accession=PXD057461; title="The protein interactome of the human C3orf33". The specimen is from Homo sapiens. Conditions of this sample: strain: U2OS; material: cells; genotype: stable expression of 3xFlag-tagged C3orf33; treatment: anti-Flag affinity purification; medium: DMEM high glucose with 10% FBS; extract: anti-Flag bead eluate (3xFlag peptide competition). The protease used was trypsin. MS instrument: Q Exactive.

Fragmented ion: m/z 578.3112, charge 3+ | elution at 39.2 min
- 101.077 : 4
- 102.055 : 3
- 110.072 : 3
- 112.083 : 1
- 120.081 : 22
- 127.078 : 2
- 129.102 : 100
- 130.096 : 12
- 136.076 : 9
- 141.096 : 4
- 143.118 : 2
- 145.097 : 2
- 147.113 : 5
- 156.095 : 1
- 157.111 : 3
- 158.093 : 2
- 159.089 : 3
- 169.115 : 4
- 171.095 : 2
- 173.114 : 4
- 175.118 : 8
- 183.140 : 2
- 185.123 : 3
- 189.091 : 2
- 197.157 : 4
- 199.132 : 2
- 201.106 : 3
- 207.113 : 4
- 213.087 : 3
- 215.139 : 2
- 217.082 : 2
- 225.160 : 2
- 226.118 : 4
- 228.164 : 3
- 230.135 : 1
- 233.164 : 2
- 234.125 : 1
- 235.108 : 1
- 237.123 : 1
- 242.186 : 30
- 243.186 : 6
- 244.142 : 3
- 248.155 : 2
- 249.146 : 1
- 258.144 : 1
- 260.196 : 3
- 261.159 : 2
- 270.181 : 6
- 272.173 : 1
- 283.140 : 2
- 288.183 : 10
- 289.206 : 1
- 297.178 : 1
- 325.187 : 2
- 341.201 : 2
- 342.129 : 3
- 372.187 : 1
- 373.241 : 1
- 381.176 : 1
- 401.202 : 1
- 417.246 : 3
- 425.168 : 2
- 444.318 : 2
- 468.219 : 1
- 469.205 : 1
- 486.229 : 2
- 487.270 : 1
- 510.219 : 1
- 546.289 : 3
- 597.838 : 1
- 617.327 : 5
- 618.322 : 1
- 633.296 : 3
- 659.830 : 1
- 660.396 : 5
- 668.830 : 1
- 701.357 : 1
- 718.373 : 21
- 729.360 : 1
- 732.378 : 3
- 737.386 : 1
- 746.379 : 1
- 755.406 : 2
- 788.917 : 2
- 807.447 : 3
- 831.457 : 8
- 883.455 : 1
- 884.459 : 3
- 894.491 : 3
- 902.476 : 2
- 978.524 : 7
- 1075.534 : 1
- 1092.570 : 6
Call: [+57.0215]-VLAGDKNFITAEELR, probability 90%
Modifications: carbamidomethylation on the N-terminus; Elemental formula: C76H125N21O25; Calculated mass: 1731.9155 Da; Mass error: -2.2 ppm; Intensity explained: 59%; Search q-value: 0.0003; Source protein: Alpha-actinin-4 (ACTN4, O43707); Location: 854-868; Organism: Homo sapiens; Precursor neutral mass: 1731.912 Da
What each peak is:
y1 175.118
y3 417.246
y4 546.289
y5 617.327
y6 718.373
y7 831.457
y8 978.524
y9 1092.570
y13++ 732.378
y14++ 788.917
b2 270.181
b7 755.406
b8 902.476
y1-NH3 158.093
y9-NH3 1075.534
y11-NH3++ 659.830
b8-H2O 884.459
a1 129.102
a2 242.186
internal IT 215.139
internal FI-CO 233.164
internal FI 261.159
internal AGDK 372.187
immonium E 102.055
immonium F 120.081